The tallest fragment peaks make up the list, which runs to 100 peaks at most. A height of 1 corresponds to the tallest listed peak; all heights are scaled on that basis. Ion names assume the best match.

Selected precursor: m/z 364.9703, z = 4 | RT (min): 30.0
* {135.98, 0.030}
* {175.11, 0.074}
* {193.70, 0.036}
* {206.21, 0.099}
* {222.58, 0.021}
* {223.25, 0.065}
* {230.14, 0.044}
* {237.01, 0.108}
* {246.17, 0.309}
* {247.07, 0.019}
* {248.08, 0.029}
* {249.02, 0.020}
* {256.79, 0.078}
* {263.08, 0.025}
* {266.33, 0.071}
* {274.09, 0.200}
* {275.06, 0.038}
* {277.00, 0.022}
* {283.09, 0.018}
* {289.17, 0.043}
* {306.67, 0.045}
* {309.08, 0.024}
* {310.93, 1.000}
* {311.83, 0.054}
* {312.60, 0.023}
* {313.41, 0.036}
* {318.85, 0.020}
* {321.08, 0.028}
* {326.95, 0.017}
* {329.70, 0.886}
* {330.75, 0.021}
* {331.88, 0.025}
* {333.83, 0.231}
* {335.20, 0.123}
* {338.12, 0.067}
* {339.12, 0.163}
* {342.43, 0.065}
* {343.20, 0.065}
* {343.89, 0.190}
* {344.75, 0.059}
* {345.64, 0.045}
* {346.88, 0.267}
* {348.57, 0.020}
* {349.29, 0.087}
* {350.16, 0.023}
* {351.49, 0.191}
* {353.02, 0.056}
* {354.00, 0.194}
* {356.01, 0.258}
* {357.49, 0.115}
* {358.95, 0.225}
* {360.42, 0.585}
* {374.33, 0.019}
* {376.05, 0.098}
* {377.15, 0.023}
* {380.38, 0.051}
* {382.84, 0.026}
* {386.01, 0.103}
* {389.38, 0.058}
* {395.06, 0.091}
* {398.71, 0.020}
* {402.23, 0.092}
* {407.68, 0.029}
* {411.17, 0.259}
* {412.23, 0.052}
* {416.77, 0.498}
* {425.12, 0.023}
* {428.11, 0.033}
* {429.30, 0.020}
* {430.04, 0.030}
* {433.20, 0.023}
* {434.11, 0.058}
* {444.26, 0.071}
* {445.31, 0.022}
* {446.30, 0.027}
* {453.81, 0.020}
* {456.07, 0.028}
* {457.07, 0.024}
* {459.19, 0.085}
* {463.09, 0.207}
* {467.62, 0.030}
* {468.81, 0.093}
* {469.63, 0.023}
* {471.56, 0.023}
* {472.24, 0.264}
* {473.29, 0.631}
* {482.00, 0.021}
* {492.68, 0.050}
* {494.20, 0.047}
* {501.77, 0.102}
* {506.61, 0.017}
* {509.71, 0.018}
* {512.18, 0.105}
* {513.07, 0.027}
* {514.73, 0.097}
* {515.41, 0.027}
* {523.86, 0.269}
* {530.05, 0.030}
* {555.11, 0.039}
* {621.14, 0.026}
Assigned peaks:
175.11 → y1 +R
274.09 → y2 +V
411.17 → y3 +H
206.21 → y3++
512.18 → y4 +T
335.20 → b4++
416.77 → b5++ +Y
523.86 → b7++ +IT
514.73 → b7-H2O++
473.29 → b6++ or b2
360.42 → p-H2O++++
135.98 → immonium Y
412.23 → y3 M+1
513.07 → y4 M+1
Top candidate: [+229.1629]-RSPVYITHVR, 0.99
PTMs: a TMT 6/10/11-plex tag on the N-terminus; Elemental formula: C63[13C]4H110N19[15N]O16; Precursor mass error: +0.5 ppm; Matched intensity: 29%; Measured neutral mass: 1455.852 Da; Order not shown by the fragments: R1-V4

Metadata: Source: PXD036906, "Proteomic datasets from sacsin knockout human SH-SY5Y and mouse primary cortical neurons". The analysed material came from Mus musculus. The peptides result from digestion with trypsin. Fragmented by CID. MS2 resolution: low (0.5 m/z tolerance).